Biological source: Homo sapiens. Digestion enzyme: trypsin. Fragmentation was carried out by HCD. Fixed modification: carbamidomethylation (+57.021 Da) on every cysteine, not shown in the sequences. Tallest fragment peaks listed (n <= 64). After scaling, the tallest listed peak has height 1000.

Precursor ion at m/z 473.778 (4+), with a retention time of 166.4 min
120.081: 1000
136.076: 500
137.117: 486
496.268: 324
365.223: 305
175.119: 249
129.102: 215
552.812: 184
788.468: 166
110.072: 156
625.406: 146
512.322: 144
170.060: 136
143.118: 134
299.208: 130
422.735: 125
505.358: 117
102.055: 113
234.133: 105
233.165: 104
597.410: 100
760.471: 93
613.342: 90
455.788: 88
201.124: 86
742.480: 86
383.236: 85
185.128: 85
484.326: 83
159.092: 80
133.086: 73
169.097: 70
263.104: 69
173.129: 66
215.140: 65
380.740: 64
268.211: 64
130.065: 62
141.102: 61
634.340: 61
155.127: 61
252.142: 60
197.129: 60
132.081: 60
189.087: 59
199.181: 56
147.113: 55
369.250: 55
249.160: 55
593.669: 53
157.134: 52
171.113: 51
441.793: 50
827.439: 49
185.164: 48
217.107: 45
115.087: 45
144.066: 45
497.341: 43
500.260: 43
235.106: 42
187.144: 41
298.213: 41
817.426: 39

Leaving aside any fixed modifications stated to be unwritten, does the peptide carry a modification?
Modifications to report: none.

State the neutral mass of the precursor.
M = (m/z − 1.00728) × 4 = 1891.083 Da.

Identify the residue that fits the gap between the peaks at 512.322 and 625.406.
Observed 113.084, residue mass 113.084, matched to leucine or isoleucine (L/I).

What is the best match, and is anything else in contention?
LLRELYLFDVLRADR
Match probability: 99%

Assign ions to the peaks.
y1+: 175.12
y6++: 365.22
y7++: 422.74
y8++: 496.27
y9++: 552.81
y10++: 634.34
y14+++: 593.67
b4+: 512.32
b5+: 625.41
b6+: 788.47
y4-NH3+: 500.26
y5-NH3+: 613.34
y7-NH3+: 827.44
a2+: 199.18
a4+: 484.33
a5+: 597.41
a6+: 760.47
FD-CO internal: 235.11
FD internal: 263.10
imm. E: 102.06
imm. F: 120.08
imm. Y: 136.08

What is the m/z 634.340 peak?
m/z 634.340 is y10++: the last 10 residues (YLFDVLRADR), charge 2+.

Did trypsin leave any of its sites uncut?
2 skipped, after R3 and R12.

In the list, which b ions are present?
b4, b5 and b6.

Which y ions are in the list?
y1, y6, y7, y8, y9, y10 and y14.